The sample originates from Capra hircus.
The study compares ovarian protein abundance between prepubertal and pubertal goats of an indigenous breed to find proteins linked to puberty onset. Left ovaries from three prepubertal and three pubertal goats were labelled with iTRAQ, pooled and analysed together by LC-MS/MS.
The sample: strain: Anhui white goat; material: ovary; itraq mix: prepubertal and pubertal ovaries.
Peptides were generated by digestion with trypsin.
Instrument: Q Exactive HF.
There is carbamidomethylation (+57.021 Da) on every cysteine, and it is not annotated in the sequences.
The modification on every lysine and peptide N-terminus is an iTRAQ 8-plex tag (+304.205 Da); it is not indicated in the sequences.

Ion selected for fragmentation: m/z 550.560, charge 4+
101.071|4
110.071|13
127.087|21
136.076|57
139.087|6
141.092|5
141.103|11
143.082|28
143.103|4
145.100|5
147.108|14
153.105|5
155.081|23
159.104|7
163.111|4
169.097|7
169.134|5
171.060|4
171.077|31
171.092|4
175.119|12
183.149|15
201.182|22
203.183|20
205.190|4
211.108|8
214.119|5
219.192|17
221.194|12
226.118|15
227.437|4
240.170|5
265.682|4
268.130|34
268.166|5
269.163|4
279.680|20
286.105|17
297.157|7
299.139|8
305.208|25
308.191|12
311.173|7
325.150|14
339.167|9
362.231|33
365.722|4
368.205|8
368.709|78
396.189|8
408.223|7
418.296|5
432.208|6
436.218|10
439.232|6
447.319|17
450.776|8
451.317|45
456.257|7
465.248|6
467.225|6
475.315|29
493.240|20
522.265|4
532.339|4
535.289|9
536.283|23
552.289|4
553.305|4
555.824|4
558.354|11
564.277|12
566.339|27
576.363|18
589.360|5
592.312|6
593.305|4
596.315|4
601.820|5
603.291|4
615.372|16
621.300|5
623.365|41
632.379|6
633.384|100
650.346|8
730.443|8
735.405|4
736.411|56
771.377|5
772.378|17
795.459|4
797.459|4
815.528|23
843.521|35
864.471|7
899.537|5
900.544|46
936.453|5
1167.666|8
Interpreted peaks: [(451.317, "y1"), (566.339, "y2"), (623.365, "y3"), (736.411, "y4"), (368.709, "y4²⁺"), (864.471, "y6"), (601.820, "y10²⁺"), (650.346, "y11²⁺"), (735.405, "y13²⁺"), (362.231, "b1"), (475.315, "b2"), (576.363, "b3"), (633.384, "b4"), (730.443, "b5"), (843.521, "b6"), (900.544, "b7"), (1167.666, "b10"), (536.283, "y9-H2O²⁺"), (593.305, "y10-NH3²⁺"), (558.354, "b3-H2O"), (615.372, "b4-H2O"), (447.319, "a2"), (815.528, "a6"), (127.087, "GP-CO internal"), (141.103, "PA-CO internal"), (143.082, "P[+15.9949]G-CO internal"), (155.081, "GP internal"), (169.097, "PA internal"), (171.077, "P[+15.9949]G internal"), (211.108, "PP[+15.9949] internal"), (226.118, "GPA internal"), (268.130, "GPP[+15.9949] internal"), (268.166, "GPI internal"), (286.105, "P[+15.9949]GD internal"), (297.157, "PAGA internal"), (325.150, "GPP[+15.9949]G internal"), (339.167, "P[+15.9949]GPA internal"), (396.189, "P[+15.9949]GPAG internal"), (436.218, "PP[+15.9949]GPA internal"), (467.225, "P[+15.9949]GPAGA internal"), (493.240, "PP[+15.9949]GPAG internal"), (535.289, "PIGPP[+15.9949]G internal")]
Interpretation: GLTGPIGPP[+15.9949]GPAGAP[+15.9949]GDK
P(correct): 70%
Observed mass: 2198.211 Da